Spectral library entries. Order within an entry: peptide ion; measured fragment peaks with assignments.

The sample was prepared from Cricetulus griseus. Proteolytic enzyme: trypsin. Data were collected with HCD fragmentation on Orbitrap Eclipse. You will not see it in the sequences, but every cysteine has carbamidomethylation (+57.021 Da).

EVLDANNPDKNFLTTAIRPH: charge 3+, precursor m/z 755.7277
181.631[294]
183.113[925]
201.124[4048] a2
202.083[1415]
211.108[667] b2-H2O
229.119[3062] b2
233.165[1697] internal-FL-CO
235.119[345] y2-H2O
253.130[886] y2
258.109[556]
260.197[570]
261.160[841] internal-FL
276.135[522]
300.156[321] internal-LDA
301.151[805]
324.193[550] b3-H2O
341.183[756] internal-PDK
347.704[668] y6(2+)
373.136[411]
389.220[872] y7-H2O(2+)
397.257[1104]
398.228[719] y7(2+)
409.232[763] y3
439.219[882] b4-H2O
455.226[486] internal-NPDK
457.230[306] b4
510.257[375] b5-H2O
518.263[314]
522.316[2347] y4
543.327[335]
557.342[298]
593.377[2671]
594.362[469]
602.294[328] internal-PDKNF
605.791[430] b11(2+)
607.813[301]
616.818[1266]
617.314[1345]
625.824[446]
656.816[321]
658.390[734]
665.327[801]
670.319[631] b12-H2O(2+)
679.324[699] b12(2+)
694.400[4897] y6
699.356[807]
715.378[623] internal-PDKNFL
733.852[516]
738.343[467] b7-H2O
739.332[286] b7-NH3
744.052[341]
746.408[302] y13-H2O(2+)
746.905[545] y13-NH3(2+)
747.397[1426]
759.427[443]
763.484[1284]
795.448[10000] y7
802.914[607]
805.337[305]
811.425[823]
816.425[299]
860.953[699]
869.375[316]
869.457[537] y15(2+)
869.957[813] y15(2+) isotope
878.510[1448]
896.463[354] y16-NH3(2+)
903.399[363]
904.975[1116] y16(2+)
908.532[3196] y8
918.472[1055]
921.407[592]
926.748[872]
953.979[562] y17-NH3(2+)
962.488[2257] y17(2+)
982.461[362]
983.995[1356]
993.537[1713]
1007.023[299] b18(2+)
1010.522[614] y18-NH3(2+)
1019.031[2805] y18(2+)
1033.528[480]
1055.600[746] y9
1097.523[287]
1104.564[428]
1119.641[1351]
1122.580[1893]
1129.530[448]
1137.600[344]
1169.645[660] y10
1192.560[1104] b11-H2O
1210.570[1011] b11
1233.613[812]
1250.641[753]
1339.630[477] b12-H2O
1340.630[605] b12-H2O isotope
1357.639[1241] b12
1470.718[288] b13
1493.783[323]
1509.817[358] y13
Estimated confidence: almost certain

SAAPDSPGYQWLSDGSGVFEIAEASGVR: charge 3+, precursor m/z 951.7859
159.077[519] b2
159.092[400] Imm-W
169.133[1261]
175.119[2424] y1
181.620[1328]
181.630[1697]
183.149[413]
185.092[406]
197.128[1421]
199.107[956]
199.181[1479]
211.144[699]
215.139[419]
227.103[1594]
227.175[2815]
230.114[874] b3
256.093[722]
265.118[2363]
268.166[717]
274.104[548]
275.103[838]
277.119[555]
284.123[471]
293.113[4502]
300.119[751]
331.209[825] y3
340.259[560]
341.146[407]
357.250[1155]
364.151[484]
382.209[406]
397.208[838]
399.151[1221]
406.198[431]
418.241[1073] y4
470.261[4177]
489.276[630] y5
495.292[778]
511.217[412] b6-H2O
529.227[607] b6
532.281[401]
546.219[492]
560.272[407]
618.321[1211] y6
651.360[760]
689.358[3442] y7
707.340[1046]
740.351[593]
749.352[10000]
752.367[746]
756.052[547]
756.386[1198]
779.426[875]
802.442[1203] y8
804.394[471]
805.895[2075]
842.403[410]
864.555[568]
867.444[1277]
867.694[1127]
895.969[536]
896.213[475]
898.943[490]
920.812[2383]
931.485[1725] y9
965.602[508]
969.839[1020]
974.414[497] b10
974.516[576]
1061.553[409]
1065.054[663]
1078.553[3401] y10
1085.049[603]
1088.543[535]
1091.220[688]
1099.556[1040]
1100.538[618]
1133.573[3071]
1137.582[401]
1146.092[419]
1146.592[747]
1156.262[425]
1160.499[463] b11
1161.510[508] b11 isotope
1163.564[551]
1206.636[537]
1234.645[812] y12
1246.132[761]
1255.154[1204]
1271.602[2251]
1273.587[511] b12
1301.712[766]
1302.713[1428]
1368.726[896]
1380.715[2065]
1400.637[792]
1454.245[524]
1497.696[6909]
1580.750[743] y16
1796.895[439]
Estimated confidence: almost certain